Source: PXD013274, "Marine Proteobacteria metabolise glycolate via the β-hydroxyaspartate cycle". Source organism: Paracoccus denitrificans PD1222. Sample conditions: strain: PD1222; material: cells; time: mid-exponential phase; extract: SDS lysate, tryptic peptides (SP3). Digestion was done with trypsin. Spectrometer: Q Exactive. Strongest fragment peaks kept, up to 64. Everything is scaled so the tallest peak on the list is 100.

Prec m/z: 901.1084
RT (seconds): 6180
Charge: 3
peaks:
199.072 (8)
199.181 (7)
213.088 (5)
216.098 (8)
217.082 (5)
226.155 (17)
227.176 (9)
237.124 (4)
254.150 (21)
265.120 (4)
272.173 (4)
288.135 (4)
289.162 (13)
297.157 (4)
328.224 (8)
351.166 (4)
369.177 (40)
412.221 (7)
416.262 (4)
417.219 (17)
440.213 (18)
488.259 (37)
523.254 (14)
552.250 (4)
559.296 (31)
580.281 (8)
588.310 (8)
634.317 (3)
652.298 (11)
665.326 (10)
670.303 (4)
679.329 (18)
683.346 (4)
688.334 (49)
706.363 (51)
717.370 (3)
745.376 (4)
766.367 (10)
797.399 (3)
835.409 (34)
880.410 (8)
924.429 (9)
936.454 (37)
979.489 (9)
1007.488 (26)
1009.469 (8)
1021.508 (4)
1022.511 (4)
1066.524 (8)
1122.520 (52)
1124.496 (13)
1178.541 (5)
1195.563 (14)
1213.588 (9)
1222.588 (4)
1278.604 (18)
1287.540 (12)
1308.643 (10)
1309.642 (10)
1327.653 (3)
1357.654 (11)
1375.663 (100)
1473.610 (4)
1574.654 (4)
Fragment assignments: [(199.072, "internal SE-H2O"), (216.098, "internal NT"), (217.082, "internal SE"), (237.124, "a2"), (254.150, "internal PGV"), (265.120, "b2"), (289.162, "y2"), (369.177, "internal PGVD"), (417.219, "y3"), (440.213, "internal PGVDA"), (488.259, "y4"), (552.250, "b5-H2O"), (559.296, "y5"), (665.326, "b6-H2O"), (679.329, "y13-H2O^2+"), (683.346, "b6"), (688.334, "y13^2+"), (706.363, "y6"), (835.409, "y7"), (880.410, "b8-H2O"), (936.454, "y8"), (979.489, "b9-H2O"), (1007.488, "y9"), (1066.524, "y20^2+"), (1122.520, "y10"), (1195.563, "b11-H2O"), (1213.588, "b11"), (1278.604, "y12"), (1308.643, "b12-H2O"), (1309.642, "b12-NH3"), (1357.654, "y13-H2O"), (1375.663, "y13")]
Best hit: YTFGTINTVSEIPGVDATEFAAQNR (firm)
Mods: none
Chemical formula: C119H181N31O41
Calculated mass: 2700.3031 Da
Species: Paracoccus denitrificans
Neutral mass: 2700.303 Da
Order not shown by the fragments: Y1-T2, F3-T5, N7-E11, G14-V15, N24-R25